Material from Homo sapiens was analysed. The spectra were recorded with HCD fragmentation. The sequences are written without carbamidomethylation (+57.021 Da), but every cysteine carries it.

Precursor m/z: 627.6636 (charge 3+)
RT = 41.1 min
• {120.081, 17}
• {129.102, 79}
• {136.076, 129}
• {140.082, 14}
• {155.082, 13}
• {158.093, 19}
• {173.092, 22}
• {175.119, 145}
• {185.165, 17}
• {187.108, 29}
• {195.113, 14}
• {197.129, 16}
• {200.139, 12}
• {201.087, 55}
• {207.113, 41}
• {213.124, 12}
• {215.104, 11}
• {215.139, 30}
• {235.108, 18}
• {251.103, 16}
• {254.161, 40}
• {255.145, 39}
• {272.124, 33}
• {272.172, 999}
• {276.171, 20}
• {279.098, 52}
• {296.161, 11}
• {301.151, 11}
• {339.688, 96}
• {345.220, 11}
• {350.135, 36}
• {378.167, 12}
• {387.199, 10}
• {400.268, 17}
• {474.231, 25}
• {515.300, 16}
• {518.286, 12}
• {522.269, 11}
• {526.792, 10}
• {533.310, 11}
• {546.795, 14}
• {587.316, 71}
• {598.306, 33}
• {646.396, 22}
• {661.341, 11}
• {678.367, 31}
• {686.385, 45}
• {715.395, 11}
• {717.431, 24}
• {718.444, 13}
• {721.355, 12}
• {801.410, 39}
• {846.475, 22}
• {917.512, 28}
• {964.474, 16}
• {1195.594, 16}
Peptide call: KFKEIAEAYDVLSDPR
Confidence: 0.99
Formula: C85H133N21O27
Cleavages seen: 13 of 15
Protein: DnaJ homolog subfamily B member 1 (DNAJB1, P25685)
Location: 44-59
Organism: Homo sapiens
Peak assignments: [(120.081, "immonium F"), (136.076, "immonium Y"), (158.093, "y1-17"), (173.092, "int AE-28"), (175.119, "y1"), (187.108, "int DV-28"), (201.087, "int AE"), (207.113, "int AY-28"), (215.104, "int DV"), (235.108, "int AY"), (251.103, "int YD-28"), (254.161, "y2-18"), (255.145, "y2-17"), (272.124, "int AEA"), (272.172, "y2"), (276.171, "b2"), (279.098, "int YD"), (350.135, "int AYD"), (378.167, "int YDV"), (387.199, "y3"), (474.231, "y4"), (515.300, "b4-18"), (533.310, "b4"), (587.316, "y5"), (598.306, "b10(2+)"), (646.396, "b5"), (686.385, "y6"), (717.431, "b6"), (801.410, "y7"), (846.475, "b7"), (917.512, "b8"), (964.474, "y8"), (1195.594, "b10")]